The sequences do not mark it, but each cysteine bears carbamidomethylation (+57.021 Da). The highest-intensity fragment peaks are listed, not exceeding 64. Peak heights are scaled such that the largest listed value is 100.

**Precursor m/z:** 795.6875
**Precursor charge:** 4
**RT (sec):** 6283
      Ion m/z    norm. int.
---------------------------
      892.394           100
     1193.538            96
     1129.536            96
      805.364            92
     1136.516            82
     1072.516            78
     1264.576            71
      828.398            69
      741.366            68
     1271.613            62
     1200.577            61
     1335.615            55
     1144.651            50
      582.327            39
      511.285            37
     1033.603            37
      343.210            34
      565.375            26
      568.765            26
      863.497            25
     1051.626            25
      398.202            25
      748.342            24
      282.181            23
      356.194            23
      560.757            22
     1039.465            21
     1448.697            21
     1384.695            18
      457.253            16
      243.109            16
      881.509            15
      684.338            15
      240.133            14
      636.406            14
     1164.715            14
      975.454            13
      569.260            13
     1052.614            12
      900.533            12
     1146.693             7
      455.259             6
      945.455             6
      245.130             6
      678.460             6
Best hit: GSLGTIAPLAIGLIVGANILAAGPFSGGSM(+15.99)NPAR (confidence 90%)
Elemental formula: C141H235N39O42S; Monoisotopic mass: 3178.7173 Da; Precursor error: +1.1 ppm; Bond coverage: 13 of 33; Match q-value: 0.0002; Precursor neutral mass: 3178.721 Da; Order taken from the database: G1-A10, I11-G12, L13-I19, G28-M30, P32-R34
Peak identities: 240.133 -> b3-H2O+, 243.109 -> int(GAN), 245.130 -> int(PF), 282.181 -> int(IAP), 343.210 -> y3+, 356.194 -> int(GANI), 398.202 -> b5-H2O+, 457.253 -> y4+, 511.285 -> b6-H2O+, 565.375 -> int(PLAIGL), 568.765 -> y11++, 582.327 -> b7-H2O+, 741.366 -> y8-CH4SO+, 748.342 -> y7+, 805.364 -> y8+, 828.398 -> y9-CH4SO+, 863.497 -> b10-H2O+, 881.509 -> b10+, 892.394 -> y9+, 1033.603 -> b12-H2O+, 1039.465 -> y10+, 1051.626 -> b12+, 1072.516 -> y11-CH4SO+, 1129.536 -> y12-CH4SO+, 1136.516 -> y11+, 1146.693 -> b13-H2O+, 1193.538 -> y12+, 1200.577 -> y13-CH4SO+, 1264.576 -> y13+, 1271.613 -> y14-CH4SO+, 1335.615 -> y14+, 1384.695 -> y15-CH4SO+, 1448.697 -> y15+

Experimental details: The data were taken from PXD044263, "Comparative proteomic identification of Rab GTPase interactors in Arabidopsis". The specimen is from Arabidopsis thaliana. Recorded for this sample: strain: Col-0; material: roots; treatment: naphthyl acetic acid; dose: 5 µM; time: 3 days after treatment (17 days growth); medium: 0.3x Murashige and Skoog, 1% sucrose, liquid; extract: anti-GFP co-immunoprecipitation of crosslinked microsomes. Digest: trypsin. Data were collected on Q Exactive.